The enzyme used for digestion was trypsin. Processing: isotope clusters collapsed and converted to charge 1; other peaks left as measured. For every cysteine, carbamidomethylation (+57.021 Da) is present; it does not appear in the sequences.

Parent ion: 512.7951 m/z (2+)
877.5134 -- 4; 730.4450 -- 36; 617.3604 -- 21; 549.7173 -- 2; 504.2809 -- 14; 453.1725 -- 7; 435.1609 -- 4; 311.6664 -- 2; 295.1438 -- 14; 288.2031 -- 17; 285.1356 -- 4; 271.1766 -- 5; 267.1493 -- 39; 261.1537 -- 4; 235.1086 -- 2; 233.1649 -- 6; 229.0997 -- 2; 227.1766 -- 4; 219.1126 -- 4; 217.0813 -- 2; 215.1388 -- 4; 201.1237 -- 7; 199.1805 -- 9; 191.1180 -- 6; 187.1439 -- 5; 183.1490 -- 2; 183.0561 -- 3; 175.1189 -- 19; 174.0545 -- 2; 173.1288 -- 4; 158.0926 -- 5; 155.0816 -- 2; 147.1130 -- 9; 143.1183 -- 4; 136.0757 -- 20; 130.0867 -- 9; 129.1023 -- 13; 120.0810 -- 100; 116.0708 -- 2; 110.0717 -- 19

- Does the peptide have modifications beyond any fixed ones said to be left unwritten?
  No, there is none to report.

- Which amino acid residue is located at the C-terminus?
  The residue is arginine (R).

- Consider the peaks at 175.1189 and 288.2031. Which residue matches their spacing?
  The difference is 113.0842, which corresponds to leucine or isoleucine (L/I), residue mass 113.0841.

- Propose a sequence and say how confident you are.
  FFLISEIR
Estimated probability: 99%

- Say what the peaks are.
  120.0810 Imm-F
158.0926 y1-NH3+
173.1288 int IS-CO
175.1189 y1+
199.1805 int LI-CO
201.1237 int IS
217.0813 int SE
227.1766 int LI
267.1493 a2+
271.1766 y2-NH3+
288.2031 y2+
295.1438 b2+
504.2809 y4+
617.3604 y5+
730.4450 y6+
877.5134 y7+